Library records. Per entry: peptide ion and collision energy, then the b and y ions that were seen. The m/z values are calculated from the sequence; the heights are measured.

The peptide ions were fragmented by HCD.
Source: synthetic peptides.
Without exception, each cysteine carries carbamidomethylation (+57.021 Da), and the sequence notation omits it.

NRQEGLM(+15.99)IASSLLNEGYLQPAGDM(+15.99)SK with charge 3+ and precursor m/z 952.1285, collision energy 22
515.261 / 0.033 (b9^2)
553.229 / 0.067 (y5)
658.835 / 0.067 (b12^2)
715.377 / 0.100 (b13^2)
721.319 / 1.000 (y7)
772.398 / 0.067 (b14^2)
836.920 / 0.233 (b15^2)
849.377 / 0.233 (y8)
865.431 / 0.100 (b16^2)
946.962 / 0.167 (b17^2)
958.477 / 0.067 (b8)
962.461 / 0.200 (y9)
1003.504 / 0.200 (b18^2)
1029.515 / 0.067 (b9)
1067.533 / 0.500 (b19^2)
1116.547 / 0.033 (b10)
1125.525 / 0.033 (y10)
1151.578 / 0.033 (b21^2)
1182.546 / 0.200 (y11)
1311.589 / 0.067 (y12)
1316.663 / 0.067 (b12)
1425.631 / 0.100 (y13)
1429.747 / 0.067 (b13)
1538.716 / 0.033 (y14)

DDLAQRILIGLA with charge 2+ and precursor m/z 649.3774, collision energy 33
203.139 / 0.290 (y2)
231.061 / 0.130 (b2)
260.160 / 0.170 (y3)
344.145 / 0.190 (b3)
350.175 / 0.100 (b6^2)
373.245 / 0.100 (y4)
406.717 / 0.120 (b7^2)
415.182 / 0.060 (b4)
463.259 / 0.100 (b8^2)
486.329 / 0.020 (y5)
519.801 / 0.020 (b9^2)
548.311 / 0.050 (b10^2)
699.342 / 0.210 (b6)
755.514 / 0.090 (y7)
812.426 / 0.260 (b7)
883.572 / 0.180 (y8)
925.510 / 0.620 (b8)
954.609 / 0.200 (y9)
1038.594 / 0.530 (b9)
1095.616 / 1.000 (b10)
1208.700 / 0.030 (b11)

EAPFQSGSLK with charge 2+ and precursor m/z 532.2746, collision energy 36
147.113 / 0.200 (y1)
201.087 / 0.100 (b2)
260.197 / 0.090 (y2)
347.229 / 0.070 (y3)
383.708 / 0.020 (y7^2)
404.250 / 0.170 (y4)
432.235 / 0.620 (y8^2)
491.282 / 0.640 (y5)
619.341 / 0.610 (y6)
766.409 / 1.000 (y7)
863.462 / 0.430 (y8)

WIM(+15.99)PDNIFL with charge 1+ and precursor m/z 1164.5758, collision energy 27
279.170 / 0.040 (y2)
300.171 / 0.160 (b2)
447.206 / 0.700 (b3)
506.297 / 0.020 (y4)
659.286 / 0.090 (b5)
718.377 / 1.000 (y6)
773.329 / 0.300 (b6)
865.412 / 0.270 (y7)
886.413 / 0.680 (b7)
1033.481 / 0.160 (b8)

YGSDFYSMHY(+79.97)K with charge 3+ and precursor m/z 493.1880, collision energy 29
147.113 / 0.210 (y1)
221.092 / 0.320 (b2)
264.104 / 0.070 (y3^2)
308.124 / 0.020 (b3)
373.141 / 0.090 (y5^2)
390.142 / 0.320 (y2)
423.151 / 0.030 (b4)
454.672 / 0.310 (y6^2)
527.201 / 0.430 (y3)
528.206 / 0.650 (y7^2)
585.720 / 0.330 (y8^2)
629.236 / 0.400 (y9^2)
657.747 / 0.900 (y10^2)
658.242 / 0.750 (y4)
745.274 / 1.000 (y5)
908.337 / 0.700 (y6)
1055.406 / 0.220 (y7)
1170.433 / 0.030 (y8)

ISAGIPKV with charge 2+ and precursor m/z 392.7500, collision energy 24
118.086 / 0.020 (y1)
201.123 / 0.330 (b2)
246.181 / 0.030 (y2)
292.692 / 0.020 (y6^2)
329.182 / 0.060 (b4)
336.208 / 0.030 (y7^2)
343.234 / 0.550 (y3)
442.266 / 0.020 (b5)
456.318 / 0.040 (y4)
513.340 / 0.210 (y5)
584.377 / 0.660 (y6)
671.409 / 1.000 (y7)

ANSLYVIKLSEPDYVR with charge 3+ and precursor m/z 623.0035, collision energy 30
175.119 / 0.120 (y1)
186.087 / 0.440 (b2)
273.119 / 0.290 (b3)
325.169 / 0.250 (y5^2)
386.203 / 0.040 (b4)
437.251 / 0.230 (y3)
549.267 / 0.010 (b5)
552.278 / 0.090 (y4)
553.796 / 0.440 (y9^2)
610.338 / 0.310 (y10^2)
648.335 / 0.080 (b6)
649.330 / 0.880 (y5)
659.872 / 0.270 (y11^2)
741.404 / 1.000 (y12^2)
778.373 / 0.200 (y6)
797.946 / 0.260 (y13^2)
841.462 / 0.610 (y14^2)
865.405 / 0.730 (y7)
898.483 / 0.100 (y15^2)
978.489 / 0.640 (y8)
1106.584 / 0.300 (y9)
1219.668 / 0.140 (y10)
1318.737 / 0.020 (y11)

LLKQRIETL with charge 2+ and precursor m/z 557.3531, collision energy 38
132.102 / 0.110 (y1)
227.175 / 0.080 (b2)
233.150 / 0.150 (y2)
320.219 / 0.050 (b5^2)
376.761 / 0.010 (b6^2)
441.282 / 0.040 (b7^2)
444.269 / 0.240 (y7^2)
483.329 / 0.020 (b4)
491.806 / 0.040 (b8^2)
500.811 / 0.100 (y8^2)
631.377 / 0.160 (y5)
639.430 / 0.070 (b5)
752.514 / 0.020 (b6)
759.436 / 0.670 (y6)
881.557 / 0.100 (b7)
887.531 / 1.000 (y7)
982.604 / 0.020 (b8)
1000.615 / 0.230 (y8)